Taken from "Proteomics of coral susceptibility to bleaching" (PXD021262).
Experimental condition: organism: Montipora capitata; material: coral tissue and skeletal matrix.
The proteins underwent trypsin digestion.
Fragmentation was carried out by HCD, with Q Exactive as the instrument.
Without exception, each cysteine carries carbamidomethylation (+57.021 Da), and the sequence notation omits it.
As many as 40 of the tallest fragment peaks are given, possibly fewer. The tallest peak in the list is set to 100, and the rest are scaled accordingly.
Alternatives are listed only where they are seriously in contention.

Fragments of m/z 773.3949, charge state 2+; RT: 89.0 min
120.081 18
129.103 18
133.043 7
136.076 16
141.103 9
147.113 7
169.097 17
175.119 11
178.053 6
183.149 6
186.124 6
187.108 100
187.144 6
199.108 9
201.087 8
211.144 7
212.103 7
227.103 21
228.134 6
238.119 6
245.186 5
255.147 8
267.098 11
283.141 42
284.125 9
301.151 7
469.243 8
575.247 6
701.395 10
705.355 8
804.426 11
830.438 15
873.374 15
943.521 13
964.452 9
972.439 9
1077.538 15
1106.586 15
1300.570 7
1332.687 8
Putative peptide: KYEGNLVCLPANPA (confidence 90%)
Modified residues: only the fixed ones
Formula: C68H108N18O21S
Precursor mass error: +6.2 ppm
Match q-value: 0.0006
Measured neutral mass: 1544.775 Da
Peptide ends: one end was not made by the enzyme
Residues whose order the peaks leave open: K1-L6, P10-A11, P13-A14
Labelled peaks:
133.04 immonium C(cam)
136.08 immonium Y
169.10 y2-H2O
187.11 y2
283.14 y3-H2O
284.13 y3-NH3
301.15 y3
469.24 y5
575.25 b5-NH3
705.36 b6
804.43 b7
964.45 b8
1077.54 b9